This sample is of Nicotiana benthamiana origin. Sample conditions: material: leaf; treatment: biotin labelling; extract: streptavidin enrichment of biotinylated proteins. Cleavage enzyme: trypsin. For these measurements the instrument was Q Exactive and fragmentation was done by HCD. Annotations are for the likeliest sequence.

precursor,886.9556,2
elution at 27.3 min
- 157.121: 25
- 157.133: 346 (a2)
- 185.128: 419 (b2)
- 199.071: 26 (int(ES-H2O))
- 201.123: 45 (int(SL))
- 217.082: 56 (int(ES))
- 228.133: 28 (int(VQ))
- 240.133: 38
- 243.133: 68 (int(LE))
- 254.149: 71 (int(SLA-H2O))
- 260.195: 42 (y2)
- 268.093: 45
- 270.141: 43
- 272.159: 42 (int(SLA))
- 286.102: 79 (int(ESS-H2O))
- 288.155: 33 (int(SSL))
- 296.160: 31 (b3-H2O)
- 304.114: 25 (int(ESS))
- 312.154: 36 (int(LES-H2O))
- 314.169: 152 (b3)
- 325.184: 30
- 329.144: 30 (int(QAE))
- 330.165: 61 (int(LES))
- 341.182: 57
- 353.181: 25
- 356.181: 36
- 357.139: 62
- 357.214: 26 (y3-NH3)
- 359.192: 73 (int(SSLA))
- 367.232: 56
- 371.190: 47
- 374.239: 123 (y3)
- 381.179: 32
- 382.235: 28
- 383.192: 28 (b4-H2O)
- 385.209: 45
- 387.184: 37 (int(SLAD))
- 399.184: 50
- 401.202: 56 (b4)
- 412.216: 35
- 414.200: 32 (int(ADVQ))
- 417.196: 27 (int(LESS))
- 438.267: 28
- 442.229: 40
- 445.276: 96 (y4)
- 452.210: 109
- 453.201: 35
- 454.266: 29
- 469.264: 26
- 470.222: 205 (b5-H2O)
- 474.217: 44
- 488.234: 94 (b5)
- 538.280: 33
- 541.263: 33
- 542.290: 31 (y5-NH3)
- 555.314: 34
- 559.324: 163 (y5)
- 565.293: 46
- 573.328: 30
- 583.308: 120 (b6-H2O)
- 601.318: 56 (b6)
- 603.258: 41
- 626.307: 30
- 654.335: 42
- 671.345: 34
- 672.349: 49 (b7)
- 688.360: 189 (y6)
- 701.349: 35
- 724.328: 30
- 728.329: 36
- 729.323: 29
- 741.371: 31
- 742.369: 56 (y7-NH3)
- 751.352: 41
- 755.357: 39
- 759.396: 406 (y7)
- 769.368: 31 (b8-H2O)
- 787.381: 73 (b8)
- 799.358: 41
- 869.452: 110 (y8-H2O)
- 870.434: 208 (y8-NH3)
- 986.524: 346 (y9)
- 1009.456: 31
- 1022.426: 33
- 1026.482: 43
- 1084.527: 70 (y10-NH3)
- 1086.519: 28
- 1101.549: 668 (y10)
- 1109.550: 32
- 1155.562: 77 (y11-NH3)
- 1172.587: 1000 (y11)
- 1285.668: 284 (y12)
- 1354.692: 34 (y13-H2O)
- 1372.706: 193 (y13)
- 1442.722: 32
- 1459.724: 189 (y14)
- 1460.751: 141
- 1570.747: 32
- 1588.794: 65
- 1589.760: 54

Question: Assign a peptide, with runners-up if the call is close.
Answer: ALESSLADVQAENANLK - 99%

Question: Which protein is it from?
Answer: Acyl-CoA-binding domain-containing protein 4 (LOC104242495, A0A1U7XY60, Nicotiana sylvestris), residues 389 to 405; it is shared, with other genes numbering 1.

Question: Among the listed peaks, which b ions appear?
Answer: b2, b3, b4, b5, b6, b7 and b8.

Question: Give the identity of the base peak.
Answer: m/z 1172.587 corresponds to y11, i.e. the last 11 residues (ADVQAENANLK), charge 1+.

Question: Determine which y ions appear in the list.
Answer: y2, y3, y4, y5, y6, y7, y9, y10, y11, y12, y13 and y14.